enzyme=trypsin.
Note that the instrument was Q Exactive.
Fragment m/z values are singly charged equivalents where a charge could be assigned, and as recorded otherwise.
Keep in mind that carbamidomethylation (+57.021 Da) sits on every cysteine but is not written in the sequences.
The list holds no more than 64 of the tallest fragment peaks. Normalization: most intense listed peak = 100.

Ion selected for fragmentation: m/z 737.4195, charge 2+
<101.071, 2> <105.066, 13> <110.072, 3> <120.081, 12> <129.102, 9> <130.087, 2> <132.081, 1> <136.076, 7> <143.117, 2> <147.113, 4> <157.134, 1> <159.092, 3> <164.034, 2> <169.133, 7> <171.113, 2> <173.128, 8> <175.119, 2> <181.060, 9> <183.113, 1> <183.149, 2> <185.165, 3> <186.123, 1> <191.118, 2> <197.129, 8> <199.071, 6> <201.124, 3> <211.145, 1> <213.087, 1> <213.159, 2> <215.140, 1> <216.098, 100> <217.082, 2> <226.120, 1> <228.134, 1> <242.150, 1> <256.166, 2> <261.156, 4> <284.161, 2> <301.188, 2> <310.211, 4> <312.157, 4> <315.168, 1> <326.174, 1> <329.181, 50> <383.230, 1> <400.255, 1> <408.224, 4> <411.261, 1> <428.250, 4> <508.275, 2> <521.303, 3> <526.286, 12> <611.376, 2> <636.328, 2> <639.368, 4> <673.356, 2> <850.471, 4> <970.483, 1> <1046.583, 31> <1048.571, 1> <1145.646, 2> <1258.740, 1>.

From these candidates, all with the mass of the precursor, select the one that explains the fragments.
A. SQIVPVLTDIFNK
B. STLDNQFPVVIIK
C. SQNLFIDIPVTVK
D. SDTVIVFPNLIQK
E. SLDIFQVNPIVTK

Select A (SQIVPVLTDIFNK). b and y ion matches: 11 for A, 1 for B, 3 for C, 1 for D and 2 for E.

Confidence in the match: 0.99
Fragment assignments: 101.071 is immonium Q | 120.081 is immonium F | 129.102 is y1-H2O | 130.087 is y1-NH3 | 147.113 is y1 | 169.133 is int(VP-CO) | 185.165 is int(IV-CO) | 197.129 is int(VP) | 199.071 is b2-NH3 | 213.159 is int(IV) | 215.140 is int(LT) | 216.098 is b2 | 217.082 is int(TD) | 242.150 is int(QI) | 261.156 is y2 | 301.188 is a3 | 310.211 is int(IVP) | 312.157 is b3-NH3 | 329.181 is b3 | 400.255 is a4 | 408.224 is y3 | 411.261 is int(PVLT) | 428.250 is b4 | 508.275 is b5-NH3 | 521.303 is y4 | 526.286 is int(PVLTD) | 639.368 is int(PVLTDI) | 850.471 is y7 | 1046.583 is y9 | 1145.646 is y10 | 1258.740 is y11